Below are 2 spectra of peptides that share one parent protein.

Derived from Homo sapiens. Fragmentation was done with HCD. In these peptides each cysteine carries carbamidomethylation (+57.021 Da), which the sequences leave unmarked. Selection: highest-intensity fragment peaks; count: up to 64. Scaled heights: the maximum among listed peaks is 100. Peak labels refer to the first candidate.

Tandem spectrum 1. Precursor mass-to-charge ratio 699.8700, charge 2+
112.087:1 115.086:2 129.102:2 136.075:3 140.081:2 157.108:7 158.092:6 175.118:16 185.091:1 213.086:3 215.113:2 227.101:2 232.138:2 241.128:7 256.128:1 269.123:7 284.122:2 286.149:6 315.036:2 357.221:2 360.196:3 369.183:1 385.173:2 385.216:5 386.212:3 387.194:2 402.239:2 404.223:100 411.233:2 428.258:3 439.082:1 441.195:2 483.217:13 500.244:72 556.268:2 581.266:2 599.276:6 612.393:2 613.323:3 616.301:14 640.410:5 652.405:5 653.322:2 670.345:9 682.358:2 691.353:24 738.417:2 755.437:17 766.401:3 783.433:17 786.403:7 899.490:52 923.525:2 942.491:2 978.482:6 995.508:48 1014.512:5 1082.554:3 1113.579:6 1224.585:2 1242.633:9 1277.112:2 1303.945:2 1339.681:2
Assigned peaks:
404.223  y4
500.244  b4
899.490  y9
995.508  b9
691.353  prec-NH3^2
783.433  b7
755.437  a7
175.118  y1
616.301  y6
483.217  b4-NH3
670.345  b6
1242.633  y12
786.403  y8
269.123  b2-NH3
157.108  y1-H2O
599.276  y6-NH3
1113.579  y11
158.092  y1-NH3
978.482  b9-NH3
286.149  b2
1014.512  y10
385.216  b3
213.086  internal PD
766.401  b7-NH3
613.323  b5
386.212  y4-H2O
284.122  internal PDA
357.221  a3
653.322  b6-NH3
387.194  y4-NH3
215.113  y2-NH3
232.138  y2
185.091  internal PD-CO
112.087  imm. R-NH3
Proposed sequence: REVDIGIPDATGR
Chance of being right: 0.90

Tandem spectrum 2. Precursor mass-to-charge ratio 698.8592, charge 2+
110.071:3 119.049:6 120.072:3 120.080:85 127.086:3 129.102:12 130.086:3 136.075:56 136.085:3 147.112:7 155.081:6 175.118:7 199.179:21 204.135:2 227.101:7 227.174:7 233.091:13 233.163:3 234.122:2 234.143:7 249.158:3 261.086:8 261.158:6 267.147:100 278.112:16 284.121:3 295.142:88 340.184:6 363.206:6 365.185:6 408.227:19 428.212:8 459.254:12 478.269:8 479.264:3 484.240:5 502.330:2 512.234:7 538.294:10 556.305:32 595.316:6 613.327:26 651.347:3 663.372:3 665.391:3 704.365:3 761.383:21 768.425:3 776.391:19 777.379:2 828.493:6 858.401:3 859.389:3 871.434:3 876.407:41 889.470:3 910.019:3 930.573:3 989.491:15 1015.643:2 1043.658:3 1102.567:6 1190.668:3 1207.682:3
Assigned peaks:
267.147  a2
295.142  b2
120.080  imm. F
876.407  y8
761.383  y7
199.179  internal LI-CO
408.227  b3
989.491  y9
129.102  y1-H2O
478.269  y4
227.174  internal LI
234.143  y2
227.101  internal PE
147.112  y1
1102.567  y10
261.158  internal FL
365.185  y3
340.184  internal PEI
155.081  internal GP
127.086  internal GP-CO
858.401  y8-H2O
233.163  internal FL-CO
284.121  internal GPE
130.086  y1-NH3
859.389  y8-NH3
704.365  y6
Proposed sequence: FFLIN[Deamidated]GPEIMSK
Chance of being right: 0.99

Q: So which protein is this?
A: Transitional endoplasmic reticulum ATPase (VCP, P55072).

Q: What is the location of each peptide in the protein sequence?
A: FFLINGPEIMSK (266-277), REVDIGIPDATGR (365-377).

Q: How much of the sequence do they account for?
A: The sequence coverage is 25 of 806 residues, equal to 3%.